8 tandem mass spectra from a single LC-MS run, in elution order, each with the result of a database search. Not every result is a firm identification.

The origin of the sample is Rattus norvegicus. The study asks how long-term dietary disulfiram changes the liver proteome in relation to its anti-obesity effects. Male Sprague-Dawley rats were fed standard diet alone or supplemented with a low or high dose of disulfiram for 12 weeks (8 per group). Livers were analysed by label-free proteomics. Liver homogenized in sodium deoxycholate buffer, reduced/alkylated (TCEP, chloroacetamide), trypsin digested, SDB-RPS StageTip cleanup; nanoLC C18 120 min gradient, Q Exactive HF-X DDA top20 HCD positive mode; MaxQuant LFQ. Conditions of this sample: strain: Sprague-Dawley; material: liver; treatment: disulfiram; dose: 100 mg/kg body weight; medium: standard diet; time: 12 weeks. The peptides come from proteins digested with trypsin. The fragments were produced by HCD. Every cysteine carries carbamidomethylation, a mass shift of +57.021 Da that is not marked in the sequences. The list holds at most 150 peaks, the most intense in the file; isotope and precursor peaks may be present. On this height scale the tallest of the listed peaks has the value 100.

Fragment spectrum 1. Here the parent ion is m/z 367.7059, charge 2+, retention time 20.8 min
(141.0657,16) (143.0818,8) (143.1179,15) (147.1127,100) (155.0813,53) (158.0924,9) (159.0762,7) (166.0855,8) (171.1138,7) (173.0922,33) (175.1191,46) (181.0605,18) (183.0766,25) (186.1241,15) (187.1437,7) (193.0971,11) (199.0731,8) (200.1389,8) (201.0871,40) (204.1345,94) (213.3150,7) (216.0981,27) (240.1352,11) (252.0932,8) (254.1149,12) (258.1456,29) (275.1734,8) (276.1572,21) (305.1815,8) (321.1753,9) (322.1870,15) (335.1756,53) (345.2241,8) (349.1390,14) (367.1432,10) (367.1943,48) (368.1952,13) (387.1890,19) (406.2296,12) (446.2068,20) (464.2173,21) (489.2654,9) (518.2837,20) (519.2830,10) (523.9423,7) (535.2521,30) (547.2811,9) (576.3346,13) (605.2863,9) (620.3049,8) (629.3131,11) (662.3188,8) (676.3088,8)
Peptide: none found
Observed mass: 733.397 Da

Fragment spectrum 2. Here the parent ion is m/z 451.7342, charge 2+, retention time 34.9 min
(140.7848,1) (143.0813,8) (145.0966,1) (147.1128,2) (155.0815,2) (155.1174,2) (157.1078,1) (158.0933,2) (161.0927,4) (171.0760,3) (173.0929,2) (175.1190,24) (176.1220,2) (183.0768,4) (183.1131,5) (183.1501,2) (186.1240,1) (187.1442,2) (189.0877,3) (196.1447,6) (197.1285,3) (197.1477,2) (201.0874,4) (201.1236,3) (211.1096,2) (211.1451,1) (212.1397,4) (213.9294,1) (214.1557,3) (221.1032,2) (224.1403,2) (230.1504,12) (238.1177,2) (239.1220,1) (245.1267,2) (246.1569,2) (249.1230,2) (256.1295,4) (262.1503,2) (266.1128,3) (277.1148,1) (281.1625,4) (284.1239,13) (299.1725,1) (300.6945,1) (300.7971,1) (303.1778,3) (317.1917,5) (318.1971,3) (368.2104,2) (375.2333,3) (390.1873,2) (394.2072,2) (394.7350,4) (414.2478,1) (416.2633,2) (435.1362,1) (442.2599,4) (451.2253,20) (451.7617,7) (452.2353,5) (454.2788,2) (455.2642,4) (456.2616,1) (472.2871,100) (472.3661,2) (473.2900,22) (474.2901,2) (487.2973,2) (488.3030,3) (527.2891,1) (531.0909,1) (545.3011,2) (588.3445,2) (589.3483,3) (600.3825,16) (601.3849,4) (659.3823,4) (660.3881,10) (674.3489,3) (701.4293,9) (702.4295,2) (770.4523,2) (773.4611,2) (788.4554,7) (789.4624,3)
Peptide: EVEELQR
Certainty: likely, 80%
Observed mass: 901.454 Da
Marked peaks:
157.1078: y1-H2O
158.0933: y1-NH3
175.1190: y1
176.1220: y1 iso1
201.1236: a2
211.1096: b2-H2O
303.1778: y2
416.2633: y3
527.2891: y4-H2O
545.3011: y4
674.3489: y5

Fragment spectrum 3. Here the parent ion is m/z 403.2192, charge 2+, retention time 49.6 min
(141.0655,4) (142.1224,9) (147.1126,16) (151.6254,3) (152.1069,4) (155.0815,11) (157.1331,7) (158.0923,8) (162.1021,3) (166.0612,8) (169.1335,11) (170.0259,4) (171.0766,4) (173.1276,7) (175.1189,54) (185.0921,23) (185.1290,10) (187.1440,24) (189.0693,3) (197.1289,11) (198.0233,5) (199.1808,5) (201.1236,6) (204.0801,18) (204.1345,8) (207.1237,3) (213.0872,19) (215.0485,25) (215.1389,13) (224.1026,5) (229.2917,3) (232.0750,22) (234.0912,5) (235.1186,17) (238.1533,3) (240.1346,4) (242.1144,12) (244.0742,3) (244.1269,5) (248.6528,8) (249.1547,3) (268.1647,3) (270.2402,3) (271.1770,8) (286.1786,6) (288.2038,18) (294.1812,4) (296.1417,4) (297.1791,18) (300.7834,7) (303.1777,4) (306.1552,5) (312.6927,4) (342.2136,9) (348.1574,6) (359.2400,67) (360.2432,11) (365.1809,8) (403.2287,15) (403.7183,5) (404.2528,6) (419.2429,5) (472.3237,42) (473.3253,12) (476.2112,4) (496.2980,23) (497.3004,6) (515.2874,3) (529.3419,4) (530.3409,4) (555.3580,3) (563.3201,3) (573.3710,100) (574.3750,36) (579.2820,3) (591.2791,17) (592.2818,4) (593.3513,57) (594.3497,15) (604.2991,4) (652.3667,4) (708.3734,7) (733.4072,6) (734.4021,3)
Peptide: unidentified
Observed mass: 804.424 Da

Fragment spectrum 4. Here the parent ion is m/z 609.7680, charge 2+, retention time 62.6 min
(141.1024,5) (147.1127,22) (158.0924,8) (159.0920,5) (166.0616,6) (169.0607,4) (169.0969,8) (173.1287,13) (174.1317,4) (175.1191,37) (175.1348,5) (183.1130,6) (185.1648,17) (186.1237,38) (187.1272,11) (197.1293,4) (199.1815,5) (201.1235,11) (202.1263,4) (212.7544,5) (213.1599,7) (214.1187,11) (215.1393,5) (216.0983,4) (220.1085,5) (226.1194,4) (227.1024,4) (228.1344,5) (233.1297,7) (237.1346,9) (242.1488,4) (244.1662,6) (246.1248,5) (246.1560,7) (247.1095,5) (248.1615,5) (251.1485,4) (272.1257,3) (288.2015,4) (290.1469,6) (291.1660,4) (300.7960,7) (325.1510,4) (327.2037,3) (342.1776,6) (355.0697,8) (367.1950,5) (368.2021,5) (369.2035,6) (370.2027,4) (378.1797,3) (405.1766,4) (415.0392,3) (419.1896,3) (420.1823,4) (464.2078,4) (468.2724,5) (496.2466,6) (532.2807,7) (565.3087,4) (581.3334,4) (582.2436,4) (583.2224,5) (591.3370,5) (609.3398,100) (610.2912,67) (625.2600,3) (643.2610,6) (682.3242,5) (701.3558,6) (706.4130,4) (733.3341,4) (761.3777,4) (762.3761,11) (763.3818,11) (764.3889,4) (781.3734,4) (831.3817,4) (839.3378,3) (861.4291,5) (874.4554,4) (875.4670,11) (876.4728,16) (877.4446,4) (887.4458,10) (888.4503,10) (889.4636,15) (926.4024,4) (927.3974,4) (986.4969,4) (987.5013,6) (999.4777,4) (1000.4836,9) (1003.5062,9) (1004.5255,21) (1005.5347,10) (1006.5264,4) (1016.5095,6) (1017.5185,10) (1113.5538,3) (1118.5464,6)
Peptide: no peptide assigned
Observed mass: 1217.521 Da

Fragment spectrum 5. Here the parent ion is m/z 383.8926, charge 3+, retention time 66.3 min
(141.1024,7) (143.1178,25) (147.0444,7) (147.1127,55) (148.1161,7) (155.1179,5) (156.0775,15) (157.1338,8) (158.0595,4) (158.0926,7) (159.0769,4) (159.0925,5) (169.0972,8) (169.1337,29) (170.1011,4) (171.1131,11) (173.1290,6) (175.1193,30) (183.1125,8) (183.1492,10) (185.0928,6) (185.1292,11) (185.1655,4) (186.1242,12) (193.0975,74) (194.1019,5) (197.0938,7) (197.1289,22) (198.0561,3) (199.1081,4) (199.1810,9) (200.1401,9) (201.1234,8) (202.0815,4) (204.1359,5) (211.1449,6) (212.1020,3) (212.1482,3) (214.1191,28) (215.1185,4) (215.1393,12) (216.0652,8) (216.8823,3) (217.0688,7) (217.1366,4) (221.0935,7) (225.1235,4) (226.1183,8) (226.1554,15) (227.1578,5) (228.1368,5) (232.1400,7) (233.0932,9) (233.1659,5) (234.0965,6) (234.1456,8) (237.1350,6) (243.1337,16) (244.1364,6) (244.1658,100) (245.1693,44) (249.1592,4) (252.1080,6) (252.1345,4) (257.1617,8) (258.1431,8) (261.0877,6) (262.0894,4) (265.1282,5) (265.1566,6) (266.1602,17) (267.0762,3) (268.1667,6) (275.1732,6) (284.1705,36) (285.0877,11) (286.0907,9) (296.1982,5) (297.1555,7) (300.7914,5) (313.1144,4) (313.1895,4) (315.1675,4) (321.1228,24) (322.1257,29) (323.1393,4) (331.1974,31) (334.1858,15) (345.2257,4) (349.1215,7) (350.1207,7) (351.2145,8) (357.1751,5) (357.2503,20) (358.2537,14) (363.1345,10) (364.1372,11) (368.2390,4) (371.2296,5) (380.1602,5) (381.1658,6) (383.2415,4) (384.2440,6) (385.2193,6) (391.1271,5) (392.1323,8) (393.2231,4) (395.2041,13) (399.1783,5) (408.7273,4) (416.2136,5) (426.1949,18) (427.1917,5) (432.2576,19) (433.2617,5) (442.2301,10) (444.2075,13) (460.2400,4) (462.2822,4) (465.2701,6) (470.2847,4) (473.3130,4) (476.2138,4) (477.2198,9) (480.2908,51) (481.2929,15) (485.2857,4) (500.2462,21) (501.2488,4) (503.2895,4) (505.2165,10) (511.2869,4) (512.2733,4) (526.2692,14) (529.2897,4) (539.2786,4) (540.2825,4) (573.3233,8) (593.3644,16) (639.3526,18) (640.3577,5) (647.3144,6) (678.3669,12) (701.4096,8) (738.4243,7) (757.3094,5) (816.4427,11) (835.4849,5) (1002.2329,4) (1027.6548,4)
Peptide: LENSIIPVHK
Certainty: very likely, 90%
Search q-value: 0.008
Observed mass: 1148.656 Da
Marked peaks:
147.1127: y1
148.1161: y1 iso1
215.1393: a2
225.1235: b2-H2O
243.1337: b2
244.1364: b2 iso1
266.1602: y2-H2O
284.1705: y2
357.1751: b3
416.2136: a4
426.1949: b4-H2O
444.2075: b4
462.2822: y4-H2O
480.2908: y4
481.2929: y4 iso1
539.2786: b5-H2O
Probable second peptide in the scan: GYLDKLEPSK (3+, m/z 383.88): b2 221.0935, y2 234.1456, y3 331.1974, y4 460.2400, y5 573.3233, y7 816.4427

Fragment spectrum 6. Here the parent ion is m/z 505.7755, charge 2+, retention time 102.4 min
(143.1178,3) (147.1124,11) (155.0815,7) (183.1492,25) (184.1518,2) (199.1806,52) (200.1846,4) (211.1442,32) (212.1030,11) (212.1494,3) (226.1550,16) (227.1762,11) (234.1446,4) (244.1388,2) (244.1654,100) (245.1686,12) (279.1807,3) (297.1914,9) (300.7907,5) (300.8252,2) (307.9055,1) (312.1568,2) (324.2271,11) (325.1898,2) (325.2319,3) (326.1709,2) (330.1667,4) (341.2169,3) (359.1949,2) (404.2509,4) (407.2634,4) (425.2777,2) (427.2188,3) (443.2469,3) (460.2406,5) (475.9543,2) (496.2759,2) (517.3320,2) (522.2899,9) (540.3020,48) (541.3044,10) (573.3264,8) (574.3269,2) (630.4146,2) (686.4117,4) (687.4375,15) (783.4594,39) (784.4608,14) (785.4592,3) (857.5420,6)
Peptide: unassigned
Observed mass: 1009.536 Da
Seems to contain ions of: IIPLLTDPK (2+, m/z 505.32): y1 147.1124, b2 227.1762, y2 244.1654, b3 324.2271, y3 359.1949, y4 460.2406, y5 573.3264, y6 686.4117, y7 783.4594

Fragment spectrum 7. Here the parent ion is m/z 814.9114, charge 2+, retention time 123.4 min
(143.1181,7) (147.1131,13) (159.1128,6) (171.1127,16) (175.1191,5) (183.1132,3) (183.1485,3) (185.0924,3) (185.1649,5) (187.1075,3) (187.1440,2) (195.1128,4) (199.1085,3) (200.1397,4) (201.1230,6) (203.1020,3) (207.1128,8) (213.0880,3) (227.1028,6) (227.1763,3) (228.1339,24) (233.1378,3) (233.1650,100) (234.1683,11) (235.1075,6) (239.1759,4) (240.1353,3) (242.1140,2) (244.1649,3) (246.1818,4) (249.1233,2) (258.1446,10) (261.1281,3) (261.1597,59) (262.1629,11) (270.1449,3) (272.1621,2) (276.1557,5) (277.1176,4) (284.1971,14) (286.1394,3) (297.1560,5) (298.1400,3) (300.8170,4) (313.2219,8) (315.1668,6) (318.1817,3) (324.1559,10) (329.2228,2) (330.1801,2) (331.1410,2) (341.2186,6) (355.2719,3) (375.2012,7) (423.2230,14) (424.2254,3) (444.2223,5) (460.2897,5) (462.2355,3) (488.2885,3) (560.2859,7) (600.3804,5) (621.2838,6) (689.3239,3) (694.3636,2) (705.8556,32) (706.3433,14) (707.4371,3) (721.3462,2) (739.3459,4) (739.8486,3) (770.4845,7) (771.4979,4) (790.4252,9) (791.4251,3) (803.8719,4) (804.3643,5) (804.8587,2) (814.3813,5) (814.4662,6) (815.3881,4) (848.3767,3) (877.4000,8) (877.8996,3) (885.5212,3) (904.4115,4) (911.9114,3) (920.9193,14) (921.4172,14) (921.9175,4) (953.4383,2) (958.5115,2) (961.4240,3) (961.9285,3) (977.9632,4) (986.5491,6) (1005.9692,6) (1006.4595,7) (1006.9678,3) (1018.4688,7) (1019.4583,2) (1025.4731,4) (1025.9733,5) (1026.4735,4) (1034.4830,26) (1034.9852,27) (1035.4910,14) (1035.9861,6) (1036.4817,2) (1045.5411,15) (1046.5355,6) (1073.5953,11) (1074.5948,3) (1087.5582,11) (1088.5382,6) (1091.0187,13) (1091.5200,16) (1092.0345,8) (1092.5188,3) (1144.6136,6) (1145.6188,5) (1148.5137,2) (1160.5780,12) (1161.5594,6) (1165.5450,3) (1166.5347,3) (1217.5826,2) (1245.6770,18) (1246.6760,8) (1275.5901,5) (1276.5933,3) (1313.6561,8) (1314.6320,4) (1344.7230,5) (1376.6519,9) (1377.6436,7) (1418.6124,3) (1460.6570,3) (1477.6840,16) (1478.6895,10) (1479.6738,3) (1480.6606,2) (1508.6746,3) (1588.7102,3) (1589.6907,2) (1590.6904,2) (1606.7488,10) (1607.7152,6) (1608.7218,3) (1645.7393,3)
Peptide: unknown
Observed mass: 1627.808 Da

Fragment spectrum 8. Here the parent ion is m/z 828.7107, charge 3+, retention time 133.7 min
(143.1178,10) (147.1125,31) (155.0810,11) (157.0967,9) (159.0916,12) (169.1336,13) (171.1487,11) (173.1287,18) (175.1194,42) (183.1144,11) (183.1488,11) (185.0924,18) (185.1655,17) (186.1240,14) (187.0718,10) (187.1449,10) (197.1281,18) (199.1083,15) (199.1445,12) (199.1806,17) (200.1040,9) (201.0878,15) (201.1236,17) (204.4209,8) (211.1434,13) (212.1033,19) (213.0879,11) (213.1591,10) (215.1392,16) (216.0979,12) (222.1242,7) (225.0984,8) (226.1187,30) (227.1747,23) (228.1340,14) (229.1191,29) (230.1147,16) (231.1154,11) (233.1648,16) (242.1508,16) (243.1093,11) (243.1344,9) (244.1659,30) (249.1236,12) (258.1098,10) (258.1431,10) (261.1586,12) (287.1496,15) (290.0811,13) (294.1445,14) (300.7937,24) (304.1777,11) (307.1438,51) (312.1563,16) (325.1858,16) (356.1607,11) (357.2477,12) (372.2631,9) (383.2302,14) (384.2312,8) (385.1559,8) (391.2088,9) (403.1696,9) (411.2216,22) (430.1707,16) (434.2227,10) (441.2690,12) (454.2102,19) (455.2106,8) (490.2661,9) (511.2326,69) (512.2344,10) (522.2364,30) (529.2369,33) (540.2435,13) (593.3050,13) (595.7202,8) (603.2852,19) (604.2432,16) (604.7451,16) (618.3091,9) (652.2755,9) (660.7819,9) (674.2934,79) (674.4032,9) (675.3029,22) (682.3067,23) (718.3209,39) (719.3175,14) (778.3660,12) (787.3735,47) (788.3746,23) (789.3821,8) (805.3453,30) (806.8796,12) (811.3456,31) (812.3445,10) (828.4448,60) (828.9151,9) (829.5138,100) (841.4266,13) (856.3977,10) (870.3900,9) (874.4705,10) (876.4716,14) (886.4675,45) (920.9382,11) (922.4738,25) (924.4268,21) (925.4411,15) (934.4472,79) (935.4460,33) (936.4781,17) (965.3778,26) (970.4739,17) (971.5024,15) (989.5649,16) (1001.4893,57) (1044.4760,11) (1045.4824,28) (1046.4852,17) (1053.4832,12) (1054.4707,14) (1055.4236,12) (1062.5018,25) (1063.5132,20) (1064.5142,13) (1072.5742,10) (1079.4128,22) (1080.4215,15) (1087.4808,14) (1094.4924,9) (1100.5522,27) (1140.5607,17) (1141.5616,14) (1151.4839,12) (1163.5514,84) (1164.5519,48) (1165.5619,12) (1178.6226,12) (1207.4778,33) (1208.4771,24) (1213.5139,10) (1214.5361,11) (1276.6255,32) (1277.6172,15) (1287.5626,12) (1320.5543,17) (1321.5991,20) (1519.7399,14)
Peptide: no peptide assigned
Observed mass: 2483.110 Da